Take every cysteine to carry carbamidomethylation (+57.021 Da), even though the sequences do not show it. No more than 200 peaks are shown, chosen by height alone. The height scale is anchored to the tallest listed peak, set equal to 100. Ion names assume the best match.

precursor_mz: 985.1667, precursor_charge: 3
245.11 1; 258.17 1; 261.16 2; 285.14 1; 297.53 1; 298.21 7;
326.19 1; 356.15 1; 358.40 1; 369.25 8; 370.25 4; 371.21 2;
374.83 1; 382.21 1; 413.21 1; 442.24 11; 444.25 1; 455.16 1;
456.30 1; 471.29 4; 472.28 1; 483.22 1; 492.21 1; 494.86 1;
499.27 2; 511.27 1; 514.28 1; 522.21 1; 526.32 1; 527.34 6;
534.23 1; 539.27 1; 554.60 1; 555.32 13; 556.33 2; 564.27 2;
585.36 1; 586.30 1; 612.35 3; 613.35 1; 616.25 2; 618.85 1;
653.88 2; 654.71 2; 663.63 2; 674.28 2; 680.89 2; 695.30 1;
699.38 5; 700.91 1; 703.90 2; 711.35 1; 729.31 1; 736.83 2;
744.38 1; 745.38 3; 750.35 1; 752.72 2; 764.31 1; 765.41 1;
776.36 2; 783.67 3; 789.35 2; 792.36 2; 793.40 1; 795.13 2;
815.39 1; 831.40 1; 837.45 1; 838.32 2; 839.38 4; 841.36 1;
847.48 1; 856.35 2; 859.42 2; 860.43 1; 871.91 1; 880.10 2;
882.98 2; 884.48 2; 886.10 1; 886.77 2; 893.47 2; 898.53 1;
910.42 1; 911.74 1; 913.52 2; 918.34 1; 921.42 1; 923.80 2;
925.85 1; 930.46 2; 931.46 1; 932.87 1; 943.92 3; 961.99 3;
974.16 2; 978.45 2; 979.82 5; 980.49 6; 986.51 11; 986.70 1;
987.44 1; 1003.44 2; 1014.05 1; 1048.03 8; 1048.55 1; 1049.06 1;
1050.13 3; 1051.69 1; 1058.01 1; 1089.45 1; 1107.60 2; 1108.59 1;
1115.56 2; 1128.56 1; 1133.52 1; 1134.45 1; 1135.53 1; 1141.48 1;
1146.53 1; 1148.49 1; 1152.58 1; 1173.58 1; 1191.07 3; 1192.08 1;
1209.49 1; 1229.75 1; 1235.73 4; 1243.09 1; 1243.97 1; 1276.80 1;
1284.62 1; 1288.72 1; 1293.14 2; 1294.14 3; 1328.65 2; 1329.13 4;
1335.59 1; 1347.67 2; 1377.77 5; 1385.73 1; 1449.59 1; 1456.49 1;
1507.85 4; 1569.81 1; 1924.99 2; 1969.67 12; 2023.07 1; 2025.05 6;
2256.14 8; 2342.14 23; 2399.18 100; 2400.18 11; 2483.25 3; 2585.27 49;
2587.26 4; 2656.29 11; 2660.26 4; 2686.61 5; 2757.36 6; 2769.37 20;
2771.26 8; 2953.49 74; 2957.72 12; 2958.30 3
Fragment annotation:
y2: 261.16
b3: 298.21
b4: 369.25
b4 M+1: 370.25
int(IAW): 371.21
y4: 471.29
b5: 555.32
b6: 612.35
b6 M+1: 613.35
y13++: 653.88
y14-NH3++: 680.89
b7: 699.38
b8: 859.42
y17++: 882.98
y26+++: 886.10
y27+++: 923.80
b9: 930.46
b9 M+1: 931.46
y19++: 961.99
y21++: 1048.03
y11: 1107.60
b22++: 1128.56
y24-H2O++: 1191.07
y12: 1235.73
y25-NH3++: 1284.62
y13-H2O: 1288.72
y25++: 1293.14
y26++: 1328.65
y14: 1377.77
y23: 2342.14
y24: 2399.18
y24 M+1: 2400.18
b25: 2483.25
y25: 2585.27
y26: 2656.29
y27: 2769.37
prec: 2953.49
Proposed peptide: AIIAWGSCATTGCVQAAKPNPTGAVPINK
Est. probability: 99%
Could also be: none found
Elemental formula: C128H209N37O39S2
Matched intensity: 61%
Cleavages seen: 17 of 28
Protein match: Hydrogenase (NiFe) small subunit HydA (Fjoh_3906, A5FD04)
Position in protein: 157-185
Species: Flavobacterium johnsoniae
Observed mass: 2952.478 Da

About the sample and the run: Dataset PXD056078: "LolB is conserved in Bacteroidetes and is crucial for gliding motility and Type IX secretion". The sample was obtained from Flavobacterium johnsoniae. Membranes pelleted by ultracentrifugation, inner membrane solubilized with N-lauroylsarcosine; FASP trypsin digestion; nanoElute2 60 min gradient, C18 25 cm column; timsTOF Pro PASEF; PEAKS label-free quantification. Digestion of the proteins employed trypsin. Acquired on timsTOF Pro.